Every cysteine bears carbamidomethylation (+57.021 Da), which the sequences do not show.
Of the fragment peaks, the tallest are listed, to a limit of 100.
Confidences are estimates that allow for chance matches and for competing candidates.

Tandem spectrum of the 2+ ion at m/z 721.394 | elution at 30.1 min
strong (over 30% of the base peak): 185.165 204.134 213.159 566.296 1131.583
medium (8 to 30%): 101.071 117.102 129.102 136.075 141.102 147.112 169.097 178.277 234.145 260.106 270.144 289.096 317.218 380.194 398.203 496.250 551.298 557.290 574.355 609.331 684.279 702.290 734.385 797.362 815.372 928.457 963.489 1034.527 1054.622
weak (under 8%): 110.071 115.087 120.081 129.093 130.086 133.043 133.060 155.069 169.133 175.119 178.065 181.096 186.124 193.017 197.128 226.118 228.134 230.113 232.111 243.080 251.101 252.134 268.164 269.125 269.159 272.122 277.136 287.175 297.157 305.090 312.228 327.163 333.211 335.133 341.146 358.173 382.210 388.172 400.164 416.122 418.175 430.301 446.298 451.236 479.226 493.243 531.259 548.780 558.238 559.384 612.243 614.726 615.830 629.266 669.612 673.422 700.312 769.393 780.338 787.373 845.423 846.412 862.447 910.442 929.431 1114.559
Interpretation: VCQPGNLNILVSK
Estimated confidence: fairly confident, 90%
Modifications: only the fixed ones | Share of listed intensity explained: 11% | From protein: Cysteine-rich motor neuron 1 protein (CRIM1, Q9NZV1) | Position in protein: 221-233 | Order not fixed by the main ion series: V1-C2, P4-L7
Peak assignments: y1 = 147.112 | y2 = 234.145 | y3 = 333.211 | y4 = 446.298 | y5 = 559.384 | y6 = 673.422 | y10 = 1054.622 | b2 = 260.106 | y1-H2O = 129.102 | y1-NH3 = 130.086 | a2 = 232.111 | Q immonium = 101.071 | C(cam) immonium = 133.043

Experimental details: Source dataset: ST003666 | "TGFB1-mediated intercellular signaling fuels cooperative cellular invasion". Biological source: Homo sapiens. Experimental condition: material: conditioned medium; strain: leader subpopulation. The protein sample was treated with trypsin for digestion. Spectra were recorded on Thermo Orbitrap Fusion Lumos Tribrid using HCD fragmentation.